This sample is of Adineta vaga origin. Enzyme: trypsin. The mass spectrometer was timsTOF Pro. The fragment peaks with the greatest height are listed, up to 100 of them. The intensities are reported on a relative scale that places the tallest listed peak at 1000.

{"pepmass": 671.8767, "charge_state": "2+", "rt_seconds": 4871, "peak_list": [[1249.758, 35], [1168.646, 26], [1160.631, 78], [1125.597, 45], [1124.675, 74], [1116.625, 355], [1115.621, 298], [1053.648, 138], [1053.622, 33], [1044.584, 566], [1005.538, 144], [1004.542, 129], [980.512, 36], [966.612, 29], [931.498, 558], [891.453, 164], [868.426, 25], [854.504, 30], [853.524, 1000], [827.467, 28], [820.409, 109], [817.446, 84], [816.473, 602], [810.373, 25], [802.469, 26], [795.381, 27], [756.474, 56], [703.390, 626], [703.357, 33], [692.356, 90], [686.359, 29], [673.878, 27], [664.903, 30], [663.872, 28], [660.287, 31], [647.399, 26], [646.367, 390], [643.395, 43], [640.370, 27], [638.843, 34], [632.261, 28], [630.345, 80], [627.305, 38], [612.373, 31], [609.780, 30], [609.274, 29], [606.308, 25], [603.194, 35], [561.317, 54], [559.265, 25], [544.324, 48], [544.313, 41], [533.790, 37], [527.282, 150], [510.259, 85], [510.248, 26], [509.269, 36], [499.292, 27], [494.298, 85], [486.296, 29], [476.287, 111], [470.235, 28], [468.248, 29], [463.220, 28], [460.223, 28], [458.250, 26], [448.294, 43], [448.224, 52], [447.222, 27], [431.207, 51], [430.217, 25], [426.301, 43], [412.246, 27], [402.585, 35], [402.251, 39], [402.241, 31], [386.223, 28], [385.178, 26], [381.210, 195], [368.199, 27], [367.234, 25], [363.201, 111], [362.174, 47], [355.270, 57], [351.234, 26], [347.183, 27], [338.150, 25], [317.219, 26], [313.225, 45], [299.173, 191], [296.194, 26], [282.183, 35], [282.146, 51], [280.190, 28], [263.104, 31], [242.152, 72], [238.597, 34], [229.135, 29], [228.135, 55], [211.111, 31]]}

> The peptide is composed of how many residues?
The peptide has 12 residues.

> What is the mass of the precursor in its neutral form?
That works out to 1341.739 Da: (m/z − 1.00728) × 2.

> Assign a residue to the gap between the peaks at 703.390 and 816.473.
The two peaks differ by 113.083; this matches leucine or isoleucine (L/I), residue mass 113.084.

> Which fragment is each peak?
703.390 = y6, 816.473 = y7, 1044.584 = y9, 931.498 = y8, 646.367 = y5, 1116.625 = y10 isotope, 1115.621 = y10, 299.173 = b3, 527.282 = b5, 510.259 = b5-NH3, 228.135 = b2, 282.146 = b3-NH3, 509.269 = b5-H2O, 402.241 = y3, 612.373 = a6, 211.111 = b2-NH3, 686.359 = y6-NH3, 640.370 = b6, 1168.646 = b11

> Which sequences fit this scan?
NLALDLGPFNIR [99%]
Probable second peptide in the scan: ALGVLAQMIWSR [z=2] - 242.152 = b3, 561.317 = y4, 692.356 = y5, 820.409 = y6, 891.453 = y7, 1004.542 = y8, 1160.631 = y10